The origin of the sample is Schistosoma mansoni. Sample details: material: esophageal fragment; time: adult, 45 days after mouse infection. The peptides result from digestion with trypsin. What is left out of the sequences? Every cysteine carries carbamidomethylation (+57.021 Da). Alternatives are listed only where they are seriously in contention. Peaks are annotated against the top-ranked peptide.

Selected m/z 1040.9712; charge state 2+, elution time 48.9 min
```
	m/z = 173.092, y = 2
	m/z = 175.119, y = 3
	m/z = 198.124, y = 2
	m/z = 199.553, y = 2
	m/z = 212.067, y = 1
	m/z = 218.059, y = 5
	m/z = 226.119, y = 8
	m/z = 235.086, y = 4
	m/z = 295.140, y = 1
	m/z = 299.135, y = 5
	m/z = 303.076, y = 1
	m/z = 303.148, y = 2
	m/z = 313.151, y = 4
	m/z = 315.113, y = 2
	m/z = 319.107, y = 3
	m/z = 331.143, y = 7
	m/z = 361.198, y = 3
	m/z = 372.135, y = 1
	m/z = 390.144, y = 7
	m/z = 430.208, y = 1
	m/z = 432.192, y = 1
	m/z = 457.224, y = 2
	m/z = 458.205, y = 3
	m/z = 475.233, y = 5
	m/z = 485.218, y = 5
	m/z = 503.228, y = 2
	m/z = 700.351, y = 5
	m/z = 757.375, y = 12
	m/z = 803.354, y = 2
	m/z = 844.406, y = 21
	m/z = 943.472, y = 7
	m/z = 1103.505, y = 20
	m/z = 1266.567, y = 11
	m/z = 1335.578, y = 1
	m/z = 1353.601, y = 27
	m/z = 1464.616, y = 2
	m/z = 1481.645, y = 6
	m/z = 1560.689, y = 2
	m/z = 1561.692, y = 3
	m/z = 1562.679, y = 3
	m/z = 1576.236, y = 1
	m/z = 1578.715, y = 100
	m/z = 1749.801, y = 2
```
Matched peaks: 173.092 b2 | 175.119 y1 | 198.124 int PQ-28 | 218.059 int CG | 226.119 int PQ | 295.140 int PQS-18 | 313.151 int PQS | 315.113 b3-18 | 319.107 int TCG | 331.143 int CGL | 361.198 y2 | 372.135 b4-18 | 390.144 b4 | 432.192 int TCGL | 475.233 a5 | 485.218 b5-18 | 503.228 b5 | 700.351 y5 | 757.375 y6 | 844.406 y7 | 943.472 y8 | 1103.505 y9 | 1266.567 y10 | 1335.578 y11-18 | 1353.601 y11 | 1481.645 y12 | 1560.689 y13-18 | 1561.692 y13-17 | 1578.715 y13
Best hit: ATCGLPQSYCVSGPNQWR (0.99)
PTMs: only the fixed ones; Formula: C88H133N27O28S2; Explained intensity: 89%; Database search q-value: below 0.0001; Precursor neutral mass: 2079.928 Da; Residues whose order the peaks leave open: A1-T2, C3-G4, P14-Q16